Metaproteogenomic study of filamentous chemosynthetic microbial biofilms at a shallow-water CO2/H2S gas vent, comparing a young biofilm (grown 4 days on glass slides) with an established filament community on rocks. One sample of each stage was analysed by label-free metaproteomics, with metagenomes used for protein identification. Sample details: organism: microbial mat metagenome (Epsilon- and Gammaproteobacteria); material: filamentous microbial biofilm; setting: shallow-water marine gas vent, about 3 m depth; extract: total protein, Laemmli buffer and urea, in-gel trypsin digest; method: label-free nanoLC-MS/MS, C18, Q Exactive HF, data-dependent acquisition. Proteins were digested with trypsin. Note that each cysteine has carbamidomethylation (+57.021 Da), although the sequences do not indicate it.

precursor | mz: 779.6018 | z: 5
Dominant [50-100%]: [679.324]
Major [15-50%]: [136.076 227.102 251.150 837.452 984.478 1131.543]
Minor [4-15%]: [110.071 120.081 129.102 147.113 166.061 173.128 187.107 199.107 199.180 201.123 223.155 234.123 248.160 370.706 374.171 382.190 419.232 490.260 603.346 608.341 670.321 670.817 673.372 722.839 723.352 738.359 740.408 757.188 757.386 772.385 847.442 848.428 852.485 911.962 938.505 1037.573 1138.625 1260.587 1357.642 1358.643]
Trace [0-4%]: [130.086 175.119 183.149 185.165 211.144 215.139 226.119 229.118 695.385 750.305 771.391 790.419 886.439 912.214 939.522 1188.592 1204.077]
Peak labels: 147.11 y1 +K, 248.16 y2 +T, 490.26 y5 +GAN, 603.35 y6 +L, 740.41 y7 +H, 370.71 y7^2, 837.45 y8 +P, 419.23 y8^2, 938.51 y9 +T, 1037.57 y10 +V, 1138.63 y11 +T, 790.42 y15^2, 673.37 y19^3, 251.15 b2 +IH, 382.19 b3 +M, 738.36 b7, 772.39 b21^3, 848.43 b23^3 +LD, 886.44 b24^3 +N, 129.10 y1-H2O, 130.09 y1-NH3, 223.16 a2, 110.07 imm. H, 120.08 imm. F
Proposed peptide: IHMAGIDVFNKEPATDHPLLDLDNVTVTPHLGANTK - very high, 99%
PTMs: none; Formula: C172H273N47O54S; Precursor error: -1.4 ppm; Share of listed intensity explained: 36%; Cleavages seen: 16 of 35; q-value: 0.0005